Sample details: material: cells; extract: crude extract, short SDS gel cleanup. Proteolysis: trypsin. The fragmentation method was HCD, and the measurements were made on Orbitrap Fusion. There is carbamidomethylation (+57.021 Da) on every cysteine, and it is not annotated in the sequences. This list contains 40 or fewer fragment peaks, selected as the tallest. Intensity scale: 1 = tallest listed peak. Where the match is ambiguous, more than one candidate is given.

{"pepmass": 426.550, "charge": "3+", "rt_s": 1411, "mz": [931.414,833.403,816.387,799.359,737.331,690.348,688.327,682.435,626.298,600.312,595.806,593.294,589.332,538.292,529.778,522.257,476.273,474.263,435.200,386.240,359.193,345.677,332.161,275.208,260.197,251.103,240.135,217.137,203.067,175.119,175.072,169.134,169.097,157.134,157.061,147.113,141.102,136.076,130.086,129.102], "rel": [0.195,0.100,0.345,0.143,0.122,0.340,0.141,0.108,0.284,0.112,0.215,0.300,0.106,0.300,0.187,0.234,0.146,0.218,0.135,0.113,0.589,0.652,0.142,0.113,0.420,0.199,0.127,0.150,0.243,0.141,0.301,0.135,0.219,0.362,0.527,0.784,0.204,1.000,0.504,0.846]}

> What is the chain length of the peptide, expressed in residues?
Number of residues: 11.

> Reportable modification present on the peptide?
No, none to report.

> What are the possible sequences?
1) SDQSRLDSELK	90%
2) ALM[+15.9949]IEDGEQKK	5%

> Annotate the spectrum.
147.11: y1; 260.20: y2; 476.27: y4; 474.26: y8^2+; 538.29: y9^2+; 595.81: y10^2+; 203.07: b2; 129.10: y1-18; 130.09: y1-17; 529.78: y9-17^2+; 175.07: a2

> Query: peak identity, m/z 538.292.
m/z 538.292 is identified as y9^2+, representing the last 9 residues (QSRLDSELK), charge 2+.

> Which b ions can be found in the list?
b2.